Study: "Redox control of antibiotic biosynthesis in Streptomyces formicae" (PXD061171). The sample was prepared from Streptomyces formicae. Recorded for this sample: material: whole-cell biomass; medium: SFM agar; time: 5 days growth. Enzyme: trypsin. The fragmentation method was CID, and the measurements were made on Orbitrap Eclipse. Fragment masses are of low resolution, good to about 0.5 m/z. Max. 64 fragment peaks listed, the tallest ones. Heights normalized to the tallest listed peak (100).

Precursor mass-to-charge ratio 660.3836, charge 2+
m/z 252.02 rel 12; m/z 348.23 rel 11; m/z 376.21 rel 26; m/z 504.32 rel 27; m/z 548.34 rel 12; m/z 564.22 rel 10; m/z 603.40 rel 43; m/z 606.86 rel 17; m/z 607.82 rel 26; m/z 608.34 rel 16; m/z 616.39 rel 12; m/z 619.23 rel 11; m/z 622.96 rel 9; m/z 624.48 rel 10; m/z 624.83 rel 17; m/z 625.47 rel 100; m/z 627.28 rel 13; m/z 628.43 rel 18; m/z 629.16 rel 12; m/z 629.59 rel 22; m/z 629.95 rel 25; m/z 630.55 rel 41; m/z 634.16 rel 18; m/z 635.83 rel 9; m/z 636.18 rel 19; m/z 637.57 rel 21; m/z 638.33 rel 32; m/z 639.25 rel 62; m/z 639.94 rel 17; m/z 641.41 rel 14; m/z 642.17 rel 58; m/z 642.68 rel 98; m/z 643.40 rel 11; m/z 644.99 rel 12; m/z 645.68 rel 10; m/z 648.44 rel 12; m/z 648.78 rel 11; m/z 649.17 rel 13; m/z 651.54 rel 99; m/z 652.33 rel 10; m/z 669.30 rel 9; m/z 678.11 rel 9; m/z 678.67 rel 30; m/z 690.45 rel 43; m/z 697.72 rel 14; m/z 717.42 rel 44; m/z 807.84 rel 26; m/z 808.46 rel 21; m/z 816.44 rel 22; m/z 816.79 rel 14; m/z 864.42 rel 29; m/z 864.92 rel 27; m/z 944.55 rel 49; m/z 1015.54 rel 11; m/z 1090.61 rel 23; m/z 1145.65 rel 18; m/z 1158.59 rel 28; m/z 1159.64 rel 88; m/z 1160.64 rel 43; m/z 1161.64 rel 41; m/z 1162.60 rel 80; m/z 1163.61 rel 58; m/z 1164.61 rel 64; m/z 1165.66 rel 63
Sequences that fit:
#1 (tmtpro)-AQVSPATVSR (99%)
Modifications: a TMTpro tag on the N-terminus | Theoretical neutral mass: 1318.7530 Da | Cleavages seen: 5 of 9 | Species: Streptomyces formicae | Order taken from the database: P5-S9
Annotation: 630.55 = y6 | 717.42 = y7 | 816.44 = y8 | 944.55 = y9 | 376.21 = b1 | 504.32 = b2 | 603.40 = b3 | 690.45 = b4 | 1145.65 = b9 | 348.23 = a1 | 651.54 = parent-H2O(2+)